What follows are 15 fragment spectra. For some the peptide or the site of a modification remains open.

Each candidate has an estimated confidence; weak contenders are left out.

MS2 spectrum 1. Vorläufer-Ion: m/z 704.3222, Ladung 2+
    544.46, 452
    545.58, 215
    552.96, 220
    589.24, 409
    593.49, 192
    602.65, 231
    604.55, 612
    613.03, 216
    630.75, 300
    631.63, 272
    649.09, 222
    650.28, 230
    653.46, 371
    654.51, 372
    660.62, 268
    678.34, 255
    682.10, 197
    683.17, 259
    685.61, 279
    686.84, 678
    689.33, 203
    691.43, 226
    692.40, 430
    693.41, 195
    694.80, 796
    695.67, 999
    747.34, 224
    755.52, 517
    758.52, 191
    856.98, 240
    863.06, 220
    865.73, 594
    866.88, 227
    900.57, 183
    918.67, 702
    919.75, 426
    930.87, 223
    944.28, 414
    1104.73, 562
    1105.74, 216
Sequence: GFVWYTNYDSR (prob. 98%)
Marked peaks: 654.51 y5, 755.52 y6, 918.67 y7, 1104.73 y8, 552.96 y8^2, 602.65 y9^2, 653.46 b5, 900.57 y7-H2O, 695.67 prec-H2O^2, 919.75 y7 M+1, 1105.74 y8 M+1

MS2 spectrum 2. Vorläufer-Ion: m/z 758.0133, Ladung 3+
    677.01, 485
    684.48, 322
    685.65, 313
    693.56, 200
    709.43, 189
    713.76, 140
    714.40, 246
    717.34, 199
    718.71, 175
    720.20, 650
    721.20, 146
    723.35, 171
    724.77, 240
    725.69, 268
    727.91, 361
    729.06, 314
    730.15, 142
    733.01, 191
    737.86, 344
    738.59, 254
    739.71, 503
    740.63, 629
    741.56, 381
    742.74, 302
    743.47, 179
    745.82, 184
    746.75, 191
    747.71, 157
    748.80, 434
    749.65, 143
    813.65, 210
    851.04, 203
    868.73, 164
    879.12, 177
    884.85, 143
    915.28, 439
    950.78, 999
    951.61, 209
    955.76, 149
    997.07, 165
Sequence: DEKAEEDAENGEAEASKPQPK (prob. 90%)
Marked peaks: 684.48 y6, 915.28 y17^2, 677.01 y19^3 or b19^3, 950.78 y18^2 or b18^2

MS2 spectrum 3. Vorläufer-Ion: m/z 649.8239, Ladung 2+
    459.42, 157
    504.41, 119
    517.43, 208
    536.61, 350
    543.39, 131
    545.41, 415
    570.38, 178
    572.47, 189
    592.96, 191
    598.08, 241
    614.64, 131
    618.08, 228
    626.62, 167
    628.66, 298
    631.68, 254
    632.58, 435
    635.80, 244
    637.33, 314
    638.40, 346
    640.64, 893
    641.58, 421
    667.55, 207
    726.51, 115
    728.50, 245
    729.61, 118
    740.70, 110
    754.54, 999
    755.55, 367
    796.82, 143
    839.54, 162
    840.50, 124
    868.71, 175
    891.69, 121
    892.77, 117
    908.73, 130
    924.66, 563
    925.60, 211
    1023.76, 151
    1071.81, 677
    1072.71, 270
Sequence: NIM[Oxidation]GISYLDTR (prob. 99%)
Marked peaks: 504.41 y4, 667.55 y5, 754.54 y6, 924.66 y8, 1071.81 y9, 536.61 y9^2, 592.96 y10^2, 545.41 b5, 632.58 b6, 908.73 b8, 1023.76 b9, 891.69 b8-NH3, 517.43 a5, 755.55 y6 M+1, 925.60 y8 M+1, 1072.71 y9 M+1

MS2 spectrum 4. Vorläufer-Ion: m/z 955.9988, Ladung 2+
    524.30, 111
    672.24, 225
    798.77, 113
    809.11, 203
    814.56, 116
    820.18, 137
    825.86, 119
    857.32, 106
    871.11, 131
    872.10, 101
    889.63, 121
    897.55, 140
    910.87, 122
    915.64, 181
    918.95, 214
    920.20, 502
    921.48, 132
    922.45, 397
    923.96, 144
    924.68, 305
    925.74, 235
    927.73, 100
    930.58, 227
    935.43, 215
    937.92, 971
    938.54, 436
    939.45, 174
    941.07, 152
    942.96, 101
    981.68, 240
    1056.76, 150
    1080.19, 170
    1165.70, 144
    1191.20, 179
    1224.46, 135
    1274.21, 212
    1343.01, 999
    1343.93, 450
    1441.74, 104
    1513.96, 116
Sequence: IQEVVPM[Oxidation]DQQPELIQK (prob. 60%)
Marked peaks: 1343.01 y11, 1441.74 y12, 1343.93 y11 M+1

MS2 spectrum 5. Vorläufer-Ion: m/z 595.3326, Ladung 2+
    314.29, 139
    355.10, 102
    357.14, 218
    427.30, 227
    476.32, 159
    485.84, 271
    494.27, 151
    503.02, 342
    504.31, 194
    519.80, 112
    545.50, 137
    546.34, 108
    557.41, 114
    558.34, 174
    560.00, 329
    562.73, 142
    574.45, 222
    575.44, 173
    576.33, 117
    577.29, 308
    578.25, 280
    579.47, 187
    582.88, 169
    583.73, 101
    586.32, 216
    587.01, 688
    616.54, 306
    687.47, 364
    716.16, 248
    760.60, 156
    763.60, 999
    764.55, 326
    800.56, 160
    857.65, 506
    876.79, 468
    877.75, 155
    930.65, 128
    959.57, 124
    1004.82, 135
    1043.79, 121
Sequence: ANQLFADAVIK (prob. 99%)
Marked peaks: 545.50 y5, 616.54 y6, 763.60 y7, 876.79 y8, 1004.82 y9, 503.02 y9^2, 560.00 y10^2, 314.29 b3, 427.30 b4, 574.45 b5, 760.60 b7, 930.65 b9, 1043.79 b10, 557.41 b5-NH3, 586.32 prec-H2O^2, 764.55 y7 M+1, 877.75 y8 M+1

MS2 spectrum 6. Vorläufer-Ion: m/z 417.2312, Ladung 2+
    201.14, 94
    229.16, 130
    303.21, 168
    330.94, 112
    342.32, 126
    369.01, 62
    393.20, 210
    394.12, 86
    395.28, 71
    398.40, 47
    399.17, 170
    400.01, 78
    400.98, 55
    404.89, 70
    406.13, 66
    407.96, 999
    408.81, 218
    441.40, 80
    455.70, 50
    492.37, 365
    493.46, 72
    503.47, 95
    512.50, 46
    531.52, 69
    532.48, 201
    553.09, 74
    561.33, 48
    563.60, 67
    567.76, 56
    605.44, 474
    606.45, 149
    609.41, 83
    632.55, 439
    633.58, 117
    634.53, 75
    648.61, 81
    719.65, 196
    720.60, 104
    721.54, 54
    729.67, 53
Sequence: LDIVAM[Oxidation]R (prob. 99%)
Marked peaks: 393.20 y3, 492.37 y4, 605.44 y5, 303.21 y5^2, 229.16 b2, 342.32 b3, 441.40 b4, 512.50 b5, 201.14 a2, 407.96 prec-H2O^2, 493.46 y4 M+1, 606.45 y5 M+1

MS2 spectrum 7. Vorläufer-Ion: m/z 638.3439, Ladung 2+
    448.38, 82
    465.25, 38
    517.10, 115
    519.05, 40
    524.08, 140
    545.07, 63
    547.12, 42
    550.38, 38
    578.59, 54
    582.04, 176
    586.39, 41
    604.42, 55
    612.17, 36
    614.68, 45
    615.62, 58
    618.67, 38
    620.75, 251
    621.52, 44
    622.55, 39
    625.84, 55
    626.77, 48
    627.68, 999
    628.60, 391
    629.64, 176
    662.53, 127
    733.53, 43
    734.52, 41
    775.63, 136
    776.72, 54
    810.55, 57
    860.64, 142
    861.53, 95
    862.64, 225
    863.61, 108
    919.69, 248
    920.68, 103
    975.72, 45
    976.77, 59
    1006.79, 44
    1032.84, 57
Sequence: ENIGSLDVTLSK (prob. 99%)
Marked peaks: 448.38 y4, 662.53 y6, 775.63 y7, 862.64 y8, 919.69 y9, 1032.84 y10, 517.10 y10^2, 810.55 b8-H2O, 776.72 y7 M+1, 863.61 y8 M+1, 920.68 y9 M+1

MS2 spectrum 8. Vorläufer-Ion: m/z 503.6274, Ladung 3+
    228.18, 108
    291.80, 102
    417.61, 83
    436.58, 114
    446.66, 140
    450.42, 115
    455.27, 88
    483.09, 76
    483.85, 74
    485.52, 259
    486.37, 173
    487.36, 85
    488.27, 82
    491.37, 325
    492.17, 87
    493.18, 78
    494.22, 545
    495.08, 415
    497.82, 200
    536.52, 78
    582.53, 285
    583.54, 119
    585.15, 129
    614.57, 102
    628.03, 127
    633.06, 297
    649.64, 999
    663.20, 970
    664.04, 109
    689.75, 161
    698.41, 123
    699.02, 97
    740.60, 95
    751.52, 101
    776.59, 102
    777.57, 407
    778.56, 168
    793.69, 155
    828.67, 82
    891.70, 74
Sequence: LATELGDKVPQIPK (prob. 99%)
Marked peaks: 485.52 y4, 582.53 y5, 291.80 y5^2, 491.37 y9^2, 663.20 y12^2, 698.41 y13^2, 828.67 b8, 497.82 prec-H2O^3, 583.54 y5 M+1

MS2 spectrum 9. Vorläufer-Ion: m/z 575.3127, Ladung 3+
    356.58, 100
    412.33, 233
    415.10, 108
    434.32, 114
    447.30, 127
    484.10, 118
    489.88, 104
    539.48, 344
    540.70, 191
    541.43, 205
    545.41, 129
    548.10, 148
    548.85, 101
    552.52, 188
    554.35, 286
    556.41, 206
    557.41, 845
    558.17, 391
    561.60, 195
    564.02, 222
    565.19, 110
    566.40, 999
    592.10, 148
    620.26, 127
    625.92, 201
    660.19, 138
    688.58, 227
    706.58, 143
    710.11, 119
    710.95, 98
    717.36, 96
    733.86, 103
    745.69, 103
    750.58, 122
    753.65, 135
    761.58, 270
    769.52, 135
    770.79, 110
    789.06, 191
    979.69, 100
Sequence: LAMVAAFGFAVQAAATGK (prob. 90%)
Marked peaks: 447.30 y5, 745.69 y8, 620.26 y13^2, 770.79 y16^2, 557.41 b6, 979.69 b10, 539.48 b6-H2O or b11^2

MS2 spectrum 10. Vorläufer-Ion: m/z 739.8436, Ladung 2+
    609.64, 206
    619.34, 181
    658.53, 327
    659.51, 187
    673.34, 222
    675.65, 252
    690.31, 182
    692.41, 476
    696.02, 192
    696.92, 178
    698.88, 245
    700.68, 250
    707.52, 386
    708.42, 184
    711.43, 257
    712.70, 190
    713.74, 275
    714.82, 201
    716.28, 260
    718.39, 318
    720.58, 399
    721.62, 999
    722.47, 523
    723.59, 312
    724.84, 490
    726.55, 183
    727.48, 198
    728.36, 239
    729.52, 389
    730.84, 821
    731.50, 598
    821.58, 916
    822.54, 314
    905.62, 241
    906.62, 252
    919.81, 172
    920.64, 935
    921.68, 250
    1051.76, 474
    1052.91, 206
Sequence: LGEQMVETEEGTR (prob. 90%)
Marked peaks: 692.41 y6, 821.58 y7, 920.64 y8, 1051.76 y9, 658.53 b6, 730.84 prec-H2O^2, 659.51 b6 M+1, 822.54 y7 M+1, 921.68 y8 M+1, 1052.91 y9 M+1

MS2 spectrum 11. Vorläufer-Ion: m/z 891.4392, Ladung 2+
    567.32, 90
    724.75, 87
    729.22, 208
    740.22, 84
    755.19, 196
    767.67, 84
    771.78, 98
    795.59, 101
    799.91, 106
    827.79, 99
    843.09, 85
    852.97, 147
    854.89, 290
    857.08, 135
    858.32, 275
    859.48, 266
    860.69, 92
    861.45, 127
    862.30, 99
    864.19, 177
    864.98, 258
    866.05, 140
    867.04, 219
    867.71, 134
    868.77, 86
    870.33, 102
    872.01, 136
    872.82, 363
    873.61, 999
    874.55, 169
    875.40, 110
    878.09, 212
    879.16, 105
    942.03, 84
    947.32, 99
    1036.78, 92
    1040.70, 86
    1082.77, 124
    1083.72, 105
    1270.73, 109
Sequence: ALANAASTTEQQFTSNK (prob. 60%)
Marked peaks: 1270.73 y11

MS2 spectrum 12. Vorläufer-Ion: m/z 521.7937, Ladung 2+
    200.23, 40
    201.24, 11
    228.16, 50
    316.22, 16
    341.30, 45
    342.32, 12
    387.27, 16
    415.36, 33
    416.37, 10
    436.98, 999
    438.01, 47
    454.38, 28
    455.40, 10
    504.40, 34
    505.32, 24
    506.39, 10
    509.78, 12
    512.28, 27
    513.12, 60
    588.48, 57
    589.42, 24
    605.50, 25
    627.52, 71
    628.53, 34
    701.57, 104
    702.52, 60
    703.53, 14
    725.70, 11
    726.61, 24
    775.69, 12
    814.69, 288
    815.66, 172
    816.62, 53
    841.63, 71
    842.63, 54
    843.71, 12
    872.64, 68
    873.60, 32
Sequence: GLPGITIDEK (prob. 80%)
Marked peaks: 504.40 y4, 605.50 y5, 872.64 y8, 436.98 y8^2, 588.48 y5-NH3, 701.57 y6-NH3, 513.12 prec-H2O^2, 589.42 y5-NH3 M+1, 702.52 y6-NH3 M+1, 873.60 y8 M+1

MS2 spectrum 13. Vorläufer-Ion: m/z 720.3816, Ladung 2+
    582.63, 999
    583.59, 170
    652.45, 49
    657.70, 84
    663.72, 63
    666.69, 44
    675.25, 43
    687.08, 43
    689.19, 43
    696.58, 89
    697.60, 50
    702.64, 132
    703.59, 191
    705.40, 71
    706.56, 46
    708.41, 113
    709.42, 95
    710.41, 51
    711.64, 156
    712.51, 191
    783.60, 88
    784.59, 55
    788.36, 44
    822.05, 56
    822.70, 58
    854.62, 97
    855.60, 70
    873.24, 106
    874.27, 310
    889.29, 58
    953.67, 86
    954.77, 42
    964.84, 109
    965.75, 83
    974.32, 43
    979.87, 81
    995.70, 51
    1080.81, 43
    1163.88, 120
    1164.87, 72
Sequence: LYPIVASSDVGYR (prob. 99%)
Marked peaks: 696.58 y6, 783.60 y7, 854.62 y8, 953.67 y9, 1163.88 y11, 582.63 y11^2, 657.70 b6, 711.64 prec-H2O^2, 697.60 y6 M+1, 784.59 y7 M+1, 954.77 y9 M+1, 1164.87 y11 M+1

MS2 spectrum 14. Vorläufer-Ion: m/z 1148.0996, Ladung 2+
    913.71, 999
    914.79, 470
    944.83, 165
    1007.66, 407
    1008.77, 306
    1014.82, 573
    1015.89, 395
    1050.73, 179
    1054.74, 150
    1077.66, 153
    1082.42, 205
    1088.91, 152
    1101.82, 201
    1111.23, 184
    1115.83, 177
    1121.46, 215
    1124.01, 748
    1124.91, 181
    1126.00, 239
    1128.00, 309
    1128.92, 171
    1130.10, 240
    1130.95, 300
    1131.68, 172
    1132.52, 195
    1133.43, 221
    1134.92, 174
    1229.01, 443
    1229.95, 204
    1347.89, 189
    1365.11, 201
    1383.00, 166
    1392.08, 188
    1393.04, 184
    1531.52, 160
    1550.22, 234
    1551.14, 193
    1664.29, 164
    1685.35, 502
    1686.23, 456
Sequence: LFDEQLGTYTLTPIASIQER (prob. 90%)
Marked peaks: 913.71 y8, 1014.82 y9, 1128.00 y10, 1229.01 y11, 1392.08 y12, 1550.22 y14, 1383.00 b12, 1664.29 b15, 1050.73 b9-NH3, 914.79 y8 M+1, 1015.89 y9 M+1, 1128.92 y10 M+1, 1229.95 y11 M+1, 1393.04 y12 M+1, 1551.14 y14 M+1

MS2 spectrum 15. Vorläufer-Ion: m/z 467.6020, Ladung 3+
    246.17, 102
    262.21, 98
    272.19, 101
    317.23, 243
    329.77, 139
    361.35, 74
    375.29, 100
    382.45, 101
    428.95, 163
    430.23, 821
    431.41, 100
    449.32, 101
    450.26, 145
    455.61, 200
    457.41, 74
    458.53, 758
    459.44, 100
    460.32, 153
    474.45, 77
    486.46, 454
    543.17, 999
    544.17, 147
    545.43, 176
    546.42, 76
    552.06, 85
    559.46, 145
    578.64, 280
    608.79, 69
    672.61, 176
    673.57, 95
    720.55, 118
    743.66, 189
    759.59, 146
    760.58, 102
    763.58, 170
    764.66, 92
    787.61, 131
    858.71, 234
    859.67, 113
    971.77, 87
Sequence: GVDKEMVVLLAAR (prob. 99%)
Marked peaks: 246.17 y2, 317.23 y3, 430.23 y4, 672.61 y12^2, 272.19 b3, 759.59 b7, 486.46 b9^2, 578.64 b11^2, 543.17 b10^2 or y5, 431.41 y4 M+1

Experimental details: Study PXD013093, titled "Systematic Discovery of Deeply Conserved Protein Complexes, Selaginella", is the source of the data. Organism of origin: Selaginella moellendorffii. Protease used: trypsin. Tandem mass spectra were obtained on Orbitrap Fusion Lumos. Fragments were measured at unit resolution, so match them within 0.5 m/z.